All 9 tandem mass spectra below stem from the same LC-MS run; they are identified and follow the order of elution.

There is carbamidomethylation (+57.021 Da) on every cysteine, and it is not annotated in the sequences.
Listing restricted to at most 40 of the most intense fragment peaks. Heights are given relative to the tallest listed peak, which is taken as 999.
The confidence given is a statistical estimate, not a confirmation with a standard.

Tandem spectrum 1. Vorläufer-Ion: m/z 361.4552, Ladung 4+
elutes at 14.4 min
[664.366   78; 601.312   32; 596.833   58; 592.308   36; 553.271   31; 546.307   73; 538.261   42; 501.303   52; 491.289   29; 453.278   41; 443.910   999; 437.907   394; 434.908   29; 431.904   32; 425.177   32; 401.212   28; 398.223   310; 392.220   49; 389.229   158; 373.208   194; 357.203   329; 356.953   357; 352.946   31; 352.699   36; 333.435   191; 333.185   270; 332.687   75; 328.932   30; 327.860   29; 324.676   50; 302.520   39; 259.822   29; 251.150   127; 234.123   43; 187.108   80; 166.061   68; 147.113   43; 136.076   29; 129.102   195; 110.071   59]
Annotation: 147.113 (y(1) +K); 373.208 (y(3) +PE); 187.108 (y(3)²⁺); 501.303 (y(4) +K); 664.366 (y(5) +Y); 332.687 (y(5)²⁺); 389.229 (y(6)²⁺ +L); 259.822 (y(6)³⁺); 453.278 (y(7)²⁺ +K); 302.520 (y(7)³⁺); 546.307 (y(9)²⁺ +GE); 596.833 (y(10)²⁺ +T); 398.223 (y(10)³⁺); 443.910 (y(11)³⁺ +H); 333.185 (y(11)⁴⁺); 251.150 (b(2) +IH); 538.261 (b(5) +TGE); 129.102 (y(1)-H2O); 324.676 (b(6)-H2O²⁺); 356.953 (precursor-H2O⁴⁺); 357.203 (precursor-NH3⁴⁺); 425.177 (int HTGE); 110.071 (Imm-H); 136.076 (Imm-Y); 333.435 (y(11)⁴⁺ M+1)
Best hit: IHTGEKLYKPEK
Probability correct: 99%
Formula: C66H107N17O19 | Bond coverage: 9 of 11

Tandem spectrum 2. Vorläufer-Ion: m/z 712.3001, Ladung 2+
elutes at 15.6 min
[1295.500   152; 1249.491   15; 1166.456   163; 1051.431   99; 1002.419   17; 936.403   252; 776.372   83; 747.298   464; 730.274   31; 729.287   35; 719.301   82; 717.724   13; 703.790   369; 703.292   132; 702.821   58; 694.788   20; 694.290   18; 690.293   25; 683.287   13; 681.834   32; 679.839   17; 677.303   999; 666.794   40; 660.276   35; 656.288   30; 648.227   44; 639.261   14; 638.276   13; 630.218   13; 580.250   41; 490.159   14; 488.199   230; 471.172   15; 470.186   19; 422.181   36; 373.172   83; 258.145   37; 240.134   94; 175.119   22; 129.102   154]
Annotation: 175.119 (y(1) +R); 422.181 (y(3) +SC); 580.250 (y(5) +GT); 677.303 (y(6) +P); 776.372 (y(7) +V); 936.403 (y(8) +C); 1051.431 (y(9) +D); 1166.456 (y(10) +D); 1295.500 (y(11) +E); 258.145 (b(2) +KE); 373.172 (b(3) +D); 488.199 (b(4) +D); 648.227 (b(5) +C); 747.298 (b(6) +V); 1002.419 (b(9) +PGT); 1249.491 (b(11) +SC); 660.276 (y(6)-NH3); 240.134 (b(2)-H2O); 470.186 (b(4)-H2O); 471.172 (b(4)-NH3); 630.218 (b(5)-H2O); 729.287 (b(6)-H2O); 730.274 (b(6)-NH3); 719.301 (a(6)); 703.292 (precursor-H2O²⁺); 703.790 (precursor-NH3²⁺); 490.159 (int DDCV)
Best hit: KEDDCVPGTSCR
Probability correct: 99%
Formula: C54H90N18O23S2 | Bond coverage: 9 of 11

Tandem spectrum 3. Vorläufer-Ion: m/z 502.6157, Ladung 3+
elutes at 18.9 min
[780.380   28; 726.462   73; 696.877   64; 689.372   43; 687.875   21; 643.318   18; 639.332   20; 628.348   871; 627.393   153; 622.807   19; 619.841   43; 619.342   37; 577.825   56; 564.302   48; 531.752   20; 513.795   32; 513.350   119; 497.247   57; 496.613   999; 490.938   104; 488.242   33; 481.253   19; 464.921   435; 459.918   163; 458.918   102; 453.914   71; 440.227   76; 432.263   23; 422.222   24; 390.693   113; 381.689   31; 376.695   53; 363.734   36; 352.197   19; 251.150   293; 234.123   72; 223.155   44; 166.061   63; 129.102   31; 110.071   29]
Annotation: 513.350 (y(4)); 627.393 (y(5) +N); 726.462 (y(6) +V); 363.734 (y(6)²⁺); 432.263 (y(7)²⁺ +H); 513.795 (y(8)²⁺ +Y); 577.825 (y(9)²⁺ +Q); 628.348 (y(10)²⁺ +T); 696.877 (y(11)²⁺ +H); 464.921 (y(11)³⁺); 251.150 (b(2) +LH); 352.197 (b(3) +T); 643.318 (b(5) +QY); 780.380 (b(6) +H); 390.693 (b(6)²⁺); 440.227 (b(7)²⁺ +V); 497.247 (b(8)²⁺ +N); 129.102 (y(1)-H2O); 619.342 (y(10)-H2O²⁺); 619.841 (y(10)-NH3²⁺); 687.875 (y(11)-H2O²⁺); 381.689 (b(6)-H2O²⁺); 488.242 (b(8)-H2O²⁺); 223.155 (a(2)); 496.613 (precursor-H2O³⁺); 110.071 (Imm-H)
Best hit: LHTQYHVNPLRK
Probability correct: 99%
Formula: C68H108N22O17 | Bond coverage: 8 of 11

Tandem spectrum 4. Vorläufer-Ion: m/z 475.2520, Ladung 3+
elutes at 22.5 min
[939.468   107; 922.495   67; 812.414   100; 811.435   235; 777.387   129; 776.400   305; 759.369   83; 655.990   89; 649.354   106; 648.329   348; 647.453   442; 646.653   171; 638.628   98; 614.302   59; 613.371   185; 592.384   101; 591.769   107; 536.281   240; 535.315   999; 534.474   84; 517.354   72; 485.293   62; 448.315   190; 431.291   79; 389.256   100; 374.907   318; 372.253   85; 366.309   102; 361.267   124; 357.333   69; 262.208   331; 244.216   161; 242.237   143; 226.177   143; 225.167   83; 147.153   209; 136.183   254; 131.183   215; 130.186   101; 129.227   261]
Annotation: 811.435 (y(7)); 939.468 (y(8) +Q); 776.400 (b(6)); 759.369 (b(6)-NH3)
Best hit: LQDKQYISSVDK
Probability correct: 90%
Formula: C62H102N16O22 | Bond coverage: 3 of 11

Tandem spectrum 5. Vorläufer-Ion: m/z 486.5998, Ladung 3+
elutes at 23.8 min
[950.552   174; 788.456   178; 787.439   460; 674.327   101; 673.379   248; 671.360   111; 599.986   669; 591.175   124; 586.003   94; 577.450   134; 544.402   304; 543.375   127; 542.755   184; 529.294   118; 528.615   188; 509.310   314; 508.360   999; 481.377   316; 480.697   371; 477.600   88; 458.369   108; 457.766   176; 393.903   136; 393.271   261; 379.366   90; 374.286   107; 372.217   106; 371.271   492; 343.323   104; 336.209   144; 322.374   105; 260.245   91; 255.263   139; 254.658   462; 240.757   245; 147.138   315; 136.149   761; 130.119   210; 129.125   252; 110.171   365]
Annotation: 673.379 (y(6)); 787.439 (y(7) +N); 254.658 (b(4)²⁺); 671.360 (b(5) +Y)
Best hit: RTLHYNEGLNIK
Probability correct: 90%
Formula: C64H104N20O19 | Bond coverage: 3 of 11

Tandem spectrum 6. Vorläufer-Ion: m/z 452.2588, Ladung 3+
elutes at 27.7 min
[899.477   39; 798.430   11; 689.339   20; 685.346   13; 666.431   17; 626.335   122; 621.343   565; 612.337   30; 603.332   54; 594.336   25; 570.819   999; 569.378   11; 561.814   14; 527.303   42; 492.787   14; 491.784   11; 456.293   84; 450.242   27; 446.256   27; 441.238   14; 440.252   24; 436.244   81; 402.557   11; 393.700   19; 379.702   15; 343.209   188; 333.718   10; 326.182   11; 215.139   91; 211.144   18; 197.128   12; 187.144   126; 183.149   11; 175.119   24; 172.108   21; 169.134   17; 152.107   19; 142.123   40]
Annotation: 175.119 (y(1) +R); 343.209 (y(3) +PA); 172.108 (y(3)²⁺); 456.293 (y(4) +L); 569.378 (y(5) +L); 666.431 (y(6) +P); 333.718 (y(6)²⁺); 491.784 (y(8)²⁺ +RC); 527.303 (y(9)²⁺ +A); 570.819 (y(10)²⁺ +S); 621.343 (y(11)²⁺ +T); 215.139 (b(2) +LT); 689.339 (b(6)); 393.700 (b(7)²⁺ +P); 899.477 (b(8) +L); 450.242 (b(8)²⁺); 326.182 (y(3)-NH3); 561.814 (y(10)-H2O²⁺); 612.337 (y(11)-H2O²⁺); 197.128 (b(2)-H2O); 441.238 (b(8)-H2O²⁺); 187.144 (a(2)); 446.256 (precursor-H2O³⁺); 183.149 (int PL-CO); 211.144 (int PL)
Best hit: LTSARCPLLPAR
Probability correct: 99%
Formula: C58H103N19O16S | Bond coverage: 9 of 11

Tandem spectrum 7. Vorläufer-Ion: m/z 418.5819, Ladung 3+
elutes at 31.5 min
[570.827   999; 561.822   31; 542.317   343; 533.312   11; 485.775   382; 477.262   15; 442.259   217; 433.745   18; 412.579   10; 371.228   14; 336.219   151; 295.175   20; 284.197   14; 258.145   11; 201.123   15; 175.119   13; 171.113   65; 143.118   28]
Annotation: 175.119 (y(1) +R); 336.219 (y(6)²⁺); 442.259 (y(8)²⁺ +PD); 485.775 (y(9)²⁺ +S); 542.317 (y(10)²⁺ +L); 570.827 (y(11)²⁺ +G); 171.113 (b(2) +LG); 284.197 (b(3) +L); 371.228 (b(4) +S); 433.745 (y(8)-NH3²⁺); 477.262 (y(9)-NH3²⁺); 533.312 (y(10)-H2O²⁺); 561.822 (y(11)-H2O²⁺); 143.118 (a(2)); 412.579 (precursor-H2O³⁺); 201.123 (int LS); 258.145 (int GLS)
Best hit: LGLSPDGRVLAR
Probability correct: 99%
Formula: C54H96N18O16 | Bond coverage: 6 of 11

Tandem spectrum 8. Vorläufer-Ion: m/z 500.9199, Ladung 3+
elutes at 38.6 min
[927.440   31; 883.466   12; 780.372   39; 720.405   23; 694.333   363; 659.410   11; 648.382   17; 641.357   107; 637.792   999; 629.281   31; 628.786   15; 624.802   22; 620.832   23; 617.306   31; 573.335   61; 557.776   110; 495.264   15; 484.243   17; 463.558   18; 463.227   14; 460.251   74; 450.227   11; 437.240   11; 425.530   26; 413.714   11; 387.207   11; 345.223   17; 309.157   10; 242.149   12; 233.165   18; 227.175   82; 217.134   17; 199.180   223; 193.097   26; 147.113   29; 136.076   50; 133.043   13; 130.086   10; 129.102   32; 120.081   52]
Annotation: 147.113 (y(1) +K); 484.243 (y(8)²⁺); 557.776 (y(9)²⁺ +F); 637.792 (y(10)²⁺ +C); 425.530 (y(10)³⁺); 694.333 (y(11)²⁺ +L); 463.227 (y(11)³⁺); 227.175 (b(2) +LL); 387.207 (b(3) +C); 129.102 (y(1)-H2O); 130.086 (y(1)-NH3); 628.786 (y(10)-H2O²⁺); 629.281 (y(10)-NH3²⁺); 199.180 (a(2)); 120.081 (Imm-F); 133.043 (Imm-C(cam)); 463.558 (y(11)³⁺ M+1)
Best hit: LLCFRFGNQSMK
Probability correct: 90%
Formula: C66H105N19O17S2 | Bond coverage: 5 of 11

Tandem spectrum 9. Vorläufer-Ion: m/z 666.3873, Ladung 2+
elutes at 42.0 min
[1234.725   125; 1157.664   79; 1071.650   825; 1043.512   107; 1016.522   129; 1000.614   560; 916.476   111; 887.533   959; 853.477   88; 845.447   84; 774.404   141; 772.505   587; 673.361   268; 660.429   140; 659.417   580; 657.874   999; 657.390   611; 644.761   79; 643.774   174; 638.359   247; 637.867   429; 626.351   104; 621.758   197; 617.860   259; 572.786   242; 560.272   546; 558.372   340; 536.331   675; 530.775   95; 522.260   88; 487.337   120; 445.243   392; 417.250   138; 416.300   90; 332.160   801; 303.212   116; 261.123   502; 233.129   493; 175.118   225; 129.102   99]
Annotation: 175.118 (y(1) +R); 303.212 (y(2) +K); 416.300 (y(3) +L); 487.337 (y(4) +A); 558.372 (y(5) +A); 659.417 (y(6) +T); 772.505 (y(7) +L); 887.533 (y(8) +D); 1000.614 (y(9) +L); 1071.650 (y(10) +A); 536.331 (y(10)²⁺); 1234.725 (y(11) +Y); 617.860 (y(11)²⁺); 261.123 (b(2) +PY); 332.160 (b(3) +A); 445.243 (b(4) +L); 560.272 (b(5) +D); 673.361 (b(6) +L); 774.404 (b(7) +T); 845.447 (b(8) +A); 916.476 (b(9) +A); 1157.664 (b(11) +LK); 233.129 (a(2)); 417.250 (a(4)); 657.390 (precursor-H2O²⁺); 657.874 (precursor-NH3²⁺)
Best hit: PYALDLTAALKR
Probability correct: 99%
Formula: C61H102N16O17 | Bond coverage: 11 of 11

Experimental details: The sample: run type: standard. The data were collected using HCD fragmentation. Origin: chemical peptide synthesis.